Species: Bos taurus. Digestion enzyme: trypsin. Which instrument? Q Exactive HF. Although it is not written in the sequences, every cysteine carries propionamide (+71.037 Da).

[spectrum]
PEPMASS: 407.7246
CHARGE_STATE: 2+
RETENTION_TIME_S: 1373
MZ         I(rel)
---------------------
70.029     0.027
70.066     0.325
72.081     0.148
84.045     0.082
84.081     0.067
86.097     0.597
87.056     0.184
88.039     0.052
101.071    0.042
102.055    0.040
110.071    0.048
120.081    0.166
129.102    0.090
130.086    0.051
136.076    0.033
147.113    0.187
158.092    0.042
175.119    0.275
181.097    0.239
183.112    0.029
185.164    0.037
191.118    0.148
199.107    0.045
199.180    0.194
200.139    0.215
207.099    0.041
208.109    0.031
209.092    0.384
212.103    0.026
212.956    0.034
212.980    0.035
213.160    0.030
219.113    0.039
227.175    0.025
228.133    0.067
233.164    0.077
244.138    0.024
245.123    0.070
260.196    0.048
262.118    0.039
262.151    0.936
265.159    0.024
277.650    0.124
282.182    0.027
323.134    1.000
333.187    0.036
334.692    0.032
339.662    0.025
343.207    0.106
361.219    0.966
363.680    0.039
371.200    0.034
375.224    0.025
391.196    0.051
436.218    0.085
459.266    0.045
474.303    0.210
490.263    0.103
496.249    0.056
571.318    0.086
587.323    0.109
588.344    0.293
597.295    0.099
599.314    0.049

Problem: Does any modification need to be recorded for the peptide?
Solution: No, none.

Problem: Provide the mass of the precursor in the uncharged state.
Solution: The m/z less the proton mass (1.00728), all multiplied by 2, is 813.435 Da.

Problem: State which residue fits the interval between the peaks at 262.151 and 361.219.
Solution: They sit 99.068 apart, and that matches valine (V) (residue mass 99.068).

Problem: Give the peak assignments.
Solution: 70.066 [P immonium], 72.081 [V immonium], 84.045 [E-H2O immonium], 86.097 [L/I immonium], 87.056 [N immonium], 102.055 [a1], 158.092 [y1-NH3], 175.119 [y1], 185.164 [LV-CO internal], 199.107 [a2], 200.139 [NL-CO internal], 209.092 [b2-H2O], 212.103 [PN internal], 213.160 [LV internal], 228.133 [NL internal], 244.138 [y2-H2O], 245.123 [y2-NH3], 262.151 [y2], 323.134 [b3-H2O], 334.692 [y6-NH3^2+], 343.207 [y6^2+], 361.219 [y3], 436.218 [b4-H2O], 474.303 [y4], 571.318 [y5-NH3], 588.344 [y5]

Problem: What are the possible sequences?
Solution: EPNLVSR
Assignment confidence: 0.99

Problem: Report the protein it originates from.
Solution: Aldehyde dehydrogenase family 16 member A1 (ALDH16A1, A6QR56), residues 601 to 607.